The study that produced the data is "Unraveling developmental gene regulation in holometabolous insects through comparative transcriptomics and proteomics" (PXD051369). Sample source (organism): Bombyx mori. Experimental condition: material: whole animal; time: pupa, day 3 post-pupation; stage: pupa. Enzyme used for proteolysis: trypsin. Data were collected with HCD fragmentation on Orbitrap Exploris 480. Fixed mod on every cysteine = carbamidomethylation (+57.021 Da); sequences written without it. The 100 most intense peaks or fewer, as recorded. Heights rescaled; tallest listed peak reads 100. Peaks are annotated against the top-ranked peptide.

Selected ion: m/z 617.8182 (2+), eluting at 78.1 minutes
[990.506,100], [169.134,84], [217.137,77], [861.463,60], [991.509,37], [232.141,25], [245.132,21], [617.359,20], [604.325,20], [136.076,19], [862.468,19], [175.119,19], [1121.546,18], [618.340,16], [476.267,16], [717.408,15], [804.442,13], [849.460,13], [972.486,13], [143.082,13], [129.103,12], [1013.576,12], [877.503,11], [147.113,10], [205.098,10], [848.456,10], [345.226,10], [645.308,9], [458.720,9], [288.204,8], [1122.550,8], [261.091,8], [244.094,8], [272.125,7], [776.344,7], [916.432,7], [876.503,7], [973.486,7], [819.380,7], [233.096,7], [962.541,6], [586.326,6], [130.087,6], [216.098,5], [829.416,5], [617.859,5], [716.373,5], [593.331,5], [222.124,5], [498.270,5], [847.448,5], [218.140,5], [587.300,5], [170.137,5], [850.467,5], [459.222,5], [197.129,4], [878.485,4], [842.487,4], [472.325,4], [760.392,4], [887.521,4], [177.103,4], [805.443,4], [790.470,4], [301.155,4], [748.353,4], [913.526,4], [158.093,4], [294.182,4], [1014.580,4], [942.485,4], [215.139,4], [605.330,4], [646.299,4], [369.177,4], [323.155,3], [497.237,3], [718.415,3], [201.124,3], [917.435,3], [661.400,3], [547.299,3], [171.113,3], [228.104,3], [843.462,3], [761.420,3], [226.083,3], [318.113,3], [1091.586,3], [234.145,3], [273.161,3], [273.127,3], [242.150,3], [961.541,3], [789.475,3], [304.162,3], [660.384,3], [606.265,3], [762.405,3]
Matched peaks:
y1-NH3: 158.093
internal-IG: 171.113
y1: 175.119
internal-SL: 201.124
a2: 217.137
a2+i: 218.140
y2: 232.141
internal-ME-CO: 233.096
internal-LQ: 242.150
b2: 245.132
internal-ME: 261.091
internal-MEG: 318.113
y3: 345.226
y4: 476.267
y5-NH3: 587.300
y5: 604.325
y5+i: 605.330
y6: 717.408
y6+i: 718.415
y7: 804.442
y7+i: 805.443
y8: 861.463
y8+i: 862.468
y9-H2O: 972.486
y9-H2O+i: 973.486
y9: 990.506
y9+i: 991.509
y10: 1121.546
y10+i: 1122.550
Best hit: LMEGSLQMIGR, probability 99%
Molecular formula: C51H91N15O16S2 | Theoretical neutral mass: 1233.6210 Da | Intensity explained: 51% | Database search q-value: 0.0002 | Protein match: 32 kDa apolipoprotein (B9VTR5) | Position in protein: 86-96 | Species: Bombyx mori